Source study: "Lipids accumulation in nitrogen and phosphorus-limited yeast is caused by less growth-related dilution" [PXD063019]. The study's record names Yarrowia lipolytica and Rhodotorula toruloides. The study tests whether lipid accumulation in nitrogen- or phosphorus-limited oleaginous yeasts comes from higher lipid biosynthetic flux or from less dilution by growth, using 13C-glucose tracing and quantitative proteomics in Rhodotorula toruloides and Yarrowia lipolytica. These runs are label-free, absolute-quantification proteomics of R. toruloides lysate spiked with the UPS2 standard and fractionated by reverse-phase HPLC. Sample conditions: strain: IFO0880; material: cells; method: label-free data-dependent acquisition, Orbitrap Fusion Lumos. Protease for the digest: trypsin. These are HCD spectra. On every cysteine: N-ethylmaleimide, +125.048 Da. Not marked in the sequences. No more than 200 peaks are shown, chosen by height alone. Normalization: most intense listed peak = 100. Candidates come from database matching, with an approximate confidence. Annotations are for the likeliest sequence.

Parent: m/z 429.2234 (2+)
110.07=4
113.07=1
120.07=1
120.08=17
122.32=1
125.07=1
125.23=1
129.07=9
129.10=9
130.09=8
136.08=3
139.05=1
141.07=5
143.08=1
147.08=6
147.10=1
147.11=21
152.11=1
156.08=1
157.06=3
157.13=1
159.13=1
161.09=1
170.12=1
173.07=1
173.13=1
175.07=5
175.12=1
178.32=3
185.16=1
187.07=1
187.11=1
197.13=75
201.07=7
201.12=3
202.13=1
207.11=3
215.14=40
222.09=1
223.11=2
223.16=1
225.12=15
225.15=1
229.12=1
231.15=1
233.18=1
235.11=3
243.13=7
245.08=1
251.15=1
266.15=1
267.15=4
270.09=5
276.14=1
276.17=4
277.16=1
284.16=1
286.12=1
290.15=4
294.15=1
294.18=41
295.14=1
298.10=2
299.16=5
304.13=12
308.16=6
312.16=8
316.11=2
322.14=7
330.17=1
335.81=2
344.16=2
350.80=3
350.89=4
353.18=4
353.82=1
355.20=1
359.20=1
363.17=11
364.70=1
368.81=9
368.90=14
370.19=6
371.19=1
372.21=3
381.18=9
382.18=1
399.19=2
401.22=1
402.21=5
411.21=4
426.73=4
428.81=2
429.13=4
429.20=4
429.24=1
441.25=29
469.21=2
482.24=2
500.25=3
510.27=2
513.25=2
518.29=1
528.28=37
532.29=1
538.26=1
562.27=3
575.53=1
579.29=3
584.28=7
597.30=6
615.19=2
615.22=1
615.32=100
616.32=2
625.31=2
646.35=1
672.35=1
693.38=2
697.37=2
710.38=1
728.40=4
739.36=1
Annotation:
  147.11 y1 +K
  294.18 y2 +F
  441.25 y3 +F
  528.28 y4 +S
  615.32 y5 +S
  308.16 y5²⁺
  728.40 y6 +L
  364.70 y6²⁺
  243.13 b2 +EL
  330.17 b3 +S
  129.10 y1-H2O
  130.09 y1-NH3
  276.17 y2-H2O
  277.16 y2-NH3
  510.27 y4-H2O
  597.30 y5-H2O
  299.16 y5-H2O²⁺
  710.38 y6-H2O
  225.12 b2-H2O
  312.16 b3-H2O
  399.19 b4-H2O
  215.14 a2
  147.08 internal SS-CO
  157.06 internal SS-H2O
  173.13 internal LS-CO
  175.07 internal SS
  201.12 internal LS
  207.11 internal SF-CO
  235.11 internal SF
  267.15 internal FF-CO
  295.14 internal FF
  304.13 internal SSF-H2O
  322.14 internal SSF
  382.18 internal SFF
  469.21 internal SSFF
  120.08 Imm-F
  202.13 internal LS isotope
  616.32 y5 isotope
Hits:
- ELSSFFK	firm
Modified residues: none; Formula: C41H60N8O12; Calculated monoisotopic mass: 856.4331 Da; Share of listed intensity explained: 59%; Bond coverage: 6 of 6; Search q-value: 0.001; Measured neutral mass: 856.432 Da